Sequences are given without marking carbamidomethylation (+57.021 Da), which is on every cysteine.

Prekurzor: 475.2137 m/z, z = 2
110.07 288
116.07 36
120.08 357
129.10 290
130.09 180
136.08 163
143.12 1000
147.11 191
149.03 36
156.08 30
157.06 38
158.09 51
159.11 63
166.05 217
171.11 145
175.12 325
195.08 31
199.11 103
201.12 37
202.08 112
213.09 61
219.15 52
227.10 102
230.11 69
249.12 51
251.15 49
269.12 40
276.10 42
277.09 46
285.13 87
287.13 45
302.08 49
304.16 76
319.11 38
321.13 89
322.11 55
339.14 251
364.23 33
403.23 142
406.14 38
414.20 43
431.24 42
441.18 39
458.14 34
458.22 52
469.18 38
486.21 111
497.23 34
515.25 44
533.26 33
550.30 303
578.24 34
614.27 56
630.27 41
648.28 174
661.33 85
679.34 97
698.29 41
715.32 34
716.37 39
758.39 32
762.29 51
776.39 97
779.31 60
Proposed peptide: GLSNHFQM(ox), low
Peaks accounted for: a2 = 143.12; imm(F) = 120.08; imm(H) = 110.07; SNH internal = 339.14; y1 = 166.05; b2 = 171.11; SNHF internal = 486.21; SNH-H2O internal = 321.13; y2-CH4SO = 230.11; y6 = 779.31; y6-NH3 = 762.29; y2-NH3 = 277.09; y2-H2O = 276.10; y3 = 441.18; y4 = 578.24; y6-CH4SO = 715.32

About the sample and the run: The study covers Spodoptera frugiperda and Trichoplusia ni. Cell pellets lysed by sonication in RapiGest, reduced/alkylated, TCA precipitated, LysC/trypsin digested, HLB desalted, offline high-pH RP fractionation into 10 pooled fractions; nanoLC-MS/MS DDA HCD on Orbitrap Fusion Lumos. Recorded for this sample: strain: Sf21; material: cells; extract: tryptic peptides, high pH reversed-phase prefractionated; method: MaxQuant Andromeda peak list, HCD FTMS. Digestion protease: trypsin. Fragments with a clear isotope pattern were recalculated as singly charged ions.